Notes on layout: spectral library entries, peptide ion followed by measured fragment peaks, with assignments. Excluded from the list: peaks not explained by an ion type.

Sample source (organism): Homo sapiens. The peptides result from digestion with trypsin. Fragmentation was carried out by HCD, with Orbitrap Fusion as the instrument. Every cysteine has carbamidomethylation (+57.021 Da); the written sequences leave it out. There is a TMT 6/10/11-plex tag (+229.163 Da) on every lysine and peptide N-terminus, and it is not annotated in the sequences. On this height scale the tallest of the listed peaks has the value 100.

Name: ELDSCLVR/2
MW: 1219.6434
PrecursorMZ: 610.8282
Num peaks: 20
133.043 18 C(cam) immonium
158.092 14 y1-17
175.118 100 y1
230.169 85 tag ion
257.159 10 y2-17
274.189 6 y2
331.215 12 a1
359.210 38 b1
361.151 12 internal-SCL
472.297 9 b2
547.307 8 y4
587.321 67 b3
634.336 74 y5
674.353 29 b4
749.360 13 y6
806.392 34 a5
834.387 55 b5
862.450 24 y7
919.482 14 a6
947.471 28 b6
Confidence in the match: high

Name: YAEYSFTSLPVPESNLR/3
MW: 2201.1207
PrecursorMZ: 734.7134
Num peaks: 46
120.080 84 F immonium
136.075 19 Y immonium
158.091 2 y1-17
169.133 23 internal-PV-28
175.118 10 y1
197.128 6 internal-PV
199.107 3 internal-PE-28
211.145 2 internal-LP
227.101 7 internal-PE
230.169 18 tag ion
271.177 2 y2-17
288.203 3 y2
314.133 3 internal-PES
358.188 9 y6^2+
365.238 3 a1
385.218 4 y3-17
393.234 8 b1
413.200 9 internal-VPES
428.178 5 internal-PESN
464.270 9 b2
472.255 2 y4-17
489.279 13 y4
541.260 5 internal-PESNL
565.311 3 a3
593.311 40 b3
618.321 7 y5
698.346 13 y6-17
715.370 45 y6
728.378 6 a4
756.375 33 b4
814.434 6 y7
815.414 6 a5
825.396 32 b5-18
843.404 52 b5
893.475 3 y8-18
894.469 4 y8-17
911.492 100 y8
962.482 6 a6
972.465 5 b6-18
990.483 9 b6
1024.567 4 y9
1073.508 5 b7-18
1091.517 6 b7
1111.611 4 y10
1160.543 19 b8-18
1178.550 7 b8
Confidence in the match: high

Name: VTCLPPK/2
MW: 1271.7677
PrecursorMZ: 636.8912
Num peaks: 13
230.170 100 tag ion
301.244 13 a1
329.238 16 b1
376.275 53 y1
430.287 8 b2
473.328 30 y2
562.324 10 a3
570.381 46 y3
572.311 7 b3-18
590.315 24 b3
675.410 9 a4
703.398 18 b4
944.548 5 y6
Confidence in the match: high

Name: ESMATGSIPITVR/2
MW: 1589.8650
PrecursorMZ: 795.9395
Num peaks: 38
158.092 11 y1-17
173.128 17 internal-SI-28
175.118 79 y1
183.148 18 internal-IP-28
201.123 12 internal-SI
211.143 15 internal-IP
230.170 100 tag ion
257.160 8 y2-17
274.186 10 y2
294.180 12 internal-PIT-18
312.192 20 internal-PIT
331.216 41 a1
358.208 17 y3-17
359.212 71 b1
375.235 6 y3
393.242 8 y7^2+
418.251 10 a2
446.243 28 b2
549.286 13 a3
568.344 20 y5-17
577.276 23 b3
585.369 27 y5
620.321 6 a4
648.323 27 b4
749.363 10 b5
786.932 8 precursor-18^2+
806.387 18 b6
842.510 16 y8
875.410 22 b7-18
893.420 70 b7
943.552 21 y9
978.507 11 a8
988.491 17 b8-18
1006.509 39 b8
1014.596 24 y10
1145.622 13 y11
1232.665 41 y12
1416.745 12 b12
Confidence in the match: high